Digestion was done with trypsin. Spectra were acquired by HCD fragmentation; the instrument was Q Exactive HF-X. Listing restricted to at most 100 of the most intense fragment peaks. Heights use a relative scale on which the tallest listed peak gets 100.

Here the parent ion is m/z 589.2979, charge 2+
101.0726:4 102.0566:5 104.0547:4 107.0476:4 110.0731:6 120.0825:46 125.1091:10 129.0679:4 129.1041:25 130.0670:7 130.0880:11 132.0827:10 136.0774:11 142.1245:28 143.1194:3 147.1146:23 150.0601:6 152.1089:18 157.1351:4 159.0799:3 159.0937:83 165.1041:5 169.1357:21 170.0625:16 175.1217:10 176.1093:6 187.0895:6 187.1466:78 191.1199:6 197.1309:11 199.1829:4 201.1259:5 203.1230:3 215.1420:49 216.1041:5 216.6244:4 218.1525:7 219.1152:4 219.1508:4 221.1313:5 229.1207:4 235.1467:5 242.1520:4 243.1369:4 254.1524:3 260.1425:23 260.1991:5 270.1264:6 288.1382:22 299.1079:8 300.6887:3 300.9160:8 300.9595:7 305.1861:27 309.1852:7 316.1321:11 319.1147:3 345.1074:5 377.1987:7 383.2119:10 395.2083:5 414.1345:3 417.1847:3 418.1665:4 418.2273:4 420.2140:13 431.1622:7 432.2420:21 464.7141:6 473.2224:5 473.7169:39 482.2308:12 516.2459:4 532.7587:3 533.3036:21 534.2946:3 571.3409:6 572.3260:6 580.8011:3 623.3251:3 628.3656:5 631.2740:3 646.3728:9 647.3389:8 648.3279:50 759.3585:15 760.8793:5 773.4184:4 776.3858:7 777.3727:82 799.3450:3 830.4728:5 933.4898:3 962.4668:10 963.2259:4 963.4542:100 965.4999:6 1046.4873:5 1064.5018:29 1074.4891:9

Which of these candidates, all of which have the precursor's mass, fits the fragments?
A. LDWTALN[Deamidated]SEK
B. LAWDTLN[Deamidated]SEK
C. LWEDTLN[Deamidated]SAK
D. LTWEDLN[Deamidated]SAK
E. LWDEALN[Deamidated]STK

LTWEDLN[Deamidated]SAK, labeled D. b and y ions with a match: 5 for A, 3 for B, 7 for C, 12 for D and 3 for E.

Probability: 99%
Labelled peaks:
- 102.0566: Imm-E
- 129.1041: y1-H2O
- 130.0880: y1-NH3
- 147.1146: y1
- 159.0799: int. SA
- 159.0937: Imm-W
- 187.1466: a2
- 197.1309: b2-H2O
- 201.1259: y2-NH3
- 215.1420: b2
- 218.1525: y2
- 229.1207: int. DL
- 260.1425: int. TW-CO
- 270.1264: int. TW-H2O
- 288.1382: int. TW
- 305.1861: y3
- 316.1321: int. WE
- 383.2119: b3-H2O
- 417.1847: int. TWE
- 420.2140: y4
- 431.1622: int. WED
- 473.2224: y8-H2O++
- 473.7169: y8-NH3++
- 482.2308: y8++
- 532.7587: y9++
- 533.3036: y5
- 648.3279: y6
- 759.3585: y7-H2O
- 777.3727: y7
- 963.4542: y8
- 1046.4873: y9-H2O
- 1064.5018: y9